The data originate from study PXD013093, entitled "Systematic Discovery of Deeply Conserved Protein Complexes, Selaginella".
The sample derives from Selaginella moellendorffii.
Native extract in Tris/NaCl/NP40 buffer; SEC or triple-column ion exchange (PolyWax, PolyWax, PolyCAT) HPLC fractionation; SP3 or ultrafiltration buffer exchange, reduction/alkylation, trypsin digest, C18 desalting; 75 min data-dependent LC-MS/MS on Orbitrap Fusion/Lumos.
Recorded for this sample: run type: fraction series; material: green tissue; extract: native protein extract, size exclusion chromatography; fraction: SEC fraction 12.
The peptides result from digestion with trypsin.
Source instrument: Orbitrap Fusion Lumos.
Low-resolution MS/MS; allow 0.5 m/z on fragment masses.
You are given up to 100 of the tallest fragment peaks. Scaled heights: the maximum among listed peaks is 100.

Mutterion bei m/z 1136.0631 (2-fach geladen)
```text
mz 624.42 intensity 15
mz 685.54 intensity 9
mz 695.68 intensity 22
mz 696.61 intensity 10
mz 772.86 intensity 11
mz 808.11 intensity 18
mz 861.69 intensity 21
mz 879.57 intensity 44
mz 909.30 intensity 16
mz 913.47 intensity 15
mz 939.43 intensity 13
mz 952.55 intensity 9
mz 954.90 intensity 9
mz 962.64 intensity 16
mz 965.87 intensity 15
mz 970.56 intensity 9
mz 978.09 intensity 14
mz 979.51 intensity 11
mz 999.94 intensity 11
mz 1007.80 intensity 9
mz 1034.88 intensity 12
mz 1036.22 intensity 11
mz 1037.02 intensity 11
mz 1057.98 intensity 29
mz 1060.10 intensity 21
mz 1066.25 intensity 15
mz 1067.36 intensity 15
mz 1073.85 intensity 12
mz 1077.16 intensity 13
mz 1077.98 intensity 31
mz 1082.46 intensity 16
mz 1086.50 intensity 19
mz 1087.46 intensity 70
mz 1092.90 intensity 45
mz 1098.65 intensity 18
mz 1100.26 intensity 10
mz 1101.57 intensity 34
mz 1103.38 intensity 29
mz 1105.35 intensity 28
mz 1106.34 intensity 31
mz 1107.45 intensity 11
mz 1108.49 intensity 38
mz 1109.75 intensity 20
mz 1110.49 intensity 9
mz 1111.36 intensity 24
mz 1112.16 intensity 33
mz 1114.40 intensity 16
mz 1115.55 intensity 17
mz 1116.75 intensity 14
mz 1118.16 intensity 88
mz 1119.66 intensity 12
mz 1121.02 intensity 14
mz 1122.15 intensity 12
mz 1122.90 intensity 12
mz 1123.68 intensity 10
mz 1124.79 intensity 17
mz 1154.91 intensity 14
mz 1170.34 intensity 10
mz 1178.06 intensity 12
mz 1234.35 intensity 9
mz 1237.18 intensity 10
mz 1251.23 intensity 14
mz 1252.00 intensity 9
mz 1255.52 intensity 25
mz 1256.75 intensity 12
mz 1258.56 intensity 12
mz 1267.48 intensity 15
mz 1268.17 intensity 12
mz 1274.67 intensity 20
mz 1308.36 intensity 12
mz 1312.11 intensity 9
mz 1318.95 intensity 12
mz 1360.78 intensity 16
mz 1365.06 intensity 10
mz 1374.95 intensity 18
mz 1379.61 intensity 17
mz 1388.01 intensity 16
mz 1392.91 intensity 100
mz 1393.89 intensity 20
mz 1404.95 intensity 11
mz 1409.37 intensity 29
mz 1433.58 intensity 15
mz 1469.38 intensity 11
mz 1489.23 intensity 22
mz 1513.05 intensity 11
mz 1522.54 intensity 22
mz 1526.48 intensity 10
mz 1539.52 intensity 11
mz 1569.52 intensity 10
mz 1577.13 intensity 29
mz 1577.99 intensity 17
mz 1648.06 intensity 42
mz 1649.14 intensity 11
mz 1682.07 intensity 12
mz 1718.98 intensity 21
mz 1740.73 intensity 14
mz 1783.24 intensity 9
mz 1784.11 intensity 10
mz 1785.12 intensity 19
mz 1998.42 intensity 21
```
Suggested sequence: ALTPAVAAPSPPPPPSSDQDTPSA, probability 0.90
Mods: none
Formula: C99H155N25O36
Mass error: +2.2 ppm
Intensity explained: 23%
Backbone bonds with an ion: 8 of 23
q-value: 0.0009
From protein: 50S ribosomal protein L35 (SELMODRAFT_444022, D8S6N0)
Location: 136-159
Taxon: Selaginella moellendorffii
Measured neutral mass: 2270.112 Da
Assignments: b7 (624.42), b8 (695.68), b8 M+1 (696.61), b10-H2O (861.69), b10 (879.57), b12 (1073.85), y11 (1101.57), b15 (1365.06), y14 (1392.91), y14 M+1 (1393.89), y16 (1577.13), y16 M+1 (1577.99), y17 (1648.06), y17 M+1 (1649.14), y18 (1718.98), b21 (1998.42)